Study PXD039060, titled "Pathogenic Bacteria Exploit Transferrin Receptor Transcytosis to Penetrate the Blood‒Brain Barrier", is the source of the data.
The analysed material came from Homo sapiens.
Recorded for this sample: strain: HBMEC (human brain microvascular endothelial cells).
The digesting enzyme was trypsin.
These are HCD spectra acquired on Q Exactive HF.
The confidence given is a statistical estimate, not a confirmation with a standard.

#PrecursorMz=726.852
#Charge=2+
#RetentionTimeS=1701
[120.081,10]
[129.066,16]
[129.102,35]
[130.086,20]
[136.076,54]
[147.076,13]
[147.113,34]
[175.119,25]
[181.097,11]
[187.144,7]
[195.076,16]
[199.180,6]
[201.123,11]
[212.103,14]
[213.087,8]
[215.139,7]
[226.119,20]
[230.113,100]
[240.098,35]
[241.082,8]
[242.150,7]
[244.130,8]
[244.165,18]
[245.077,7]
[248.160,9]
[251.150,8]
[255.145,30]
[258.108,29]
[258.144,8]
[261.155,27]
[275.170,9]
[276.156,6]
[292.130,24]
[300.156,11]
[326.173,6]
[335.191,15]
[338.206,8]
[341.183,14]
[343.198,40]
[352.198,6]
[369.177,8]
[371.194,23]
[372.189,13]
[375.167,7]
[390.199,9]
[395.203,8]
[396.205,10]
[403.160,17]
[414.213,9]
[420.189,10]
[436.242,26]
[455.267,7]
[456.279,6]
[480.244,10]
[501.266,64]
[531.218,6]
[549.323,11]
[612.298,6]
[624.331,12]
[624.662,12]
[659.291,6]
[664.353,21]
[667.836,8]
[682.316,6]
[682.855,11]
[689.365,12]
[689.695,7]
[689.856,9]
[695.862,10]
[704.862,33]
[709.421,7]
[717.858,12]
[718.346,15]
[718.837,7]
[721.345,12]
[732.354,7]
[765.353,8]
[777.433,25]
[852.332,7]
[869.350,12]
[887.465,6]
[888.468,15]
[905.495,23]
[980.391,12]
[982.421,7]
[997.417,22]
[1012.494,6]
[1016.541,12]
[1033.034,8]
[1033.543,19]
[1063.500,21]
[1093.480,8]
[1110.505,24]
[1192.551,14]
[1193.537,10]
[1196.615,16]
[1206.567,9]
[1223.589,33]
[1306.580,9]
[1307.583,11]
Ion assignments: 147.11 [y1 +K]; 261.16 [y2 +N]; 390.20 [y3 +E]; 732.35 [y6 +VQD]; 869.35 [y7 +D[Cation:Na]]; 997.42 [y8 +Q]; 1110.51 [y9 +L]; 1223.59 [y10 +L]; 612.30 [y10^2]; 230.11 [b2 +TQ]; 343.20 [b3 +L]; 456.28 [b4 +L]; 721.35 [b6 +QD[Cation:Na]]; 1063.50 [b9 +VQD]; 1192.55 [b10 +E]; 1306.58 [b11 +N]; 129.10 [y1-18]; 130.09 [y1-17]; 244.13 [y2-17]; 372.19 [y3-18]; 852.33 [y7-17]; 980.39 [y8-17]; 1093.48 [y9-17]; 1206.57 [y10-17]; 212.10 [b2-18]; 213.09 [b2-17]; 326.17 [b3-17]; 718.35 [prec-17^2]; 1307.58 [b11 13C]
Best match: TQLLQDVQDENK plus a sodium ion in place of a proton (+21.982 Da), site not determined
Probability: 90%
Measured neutral mass: 1451.689 Da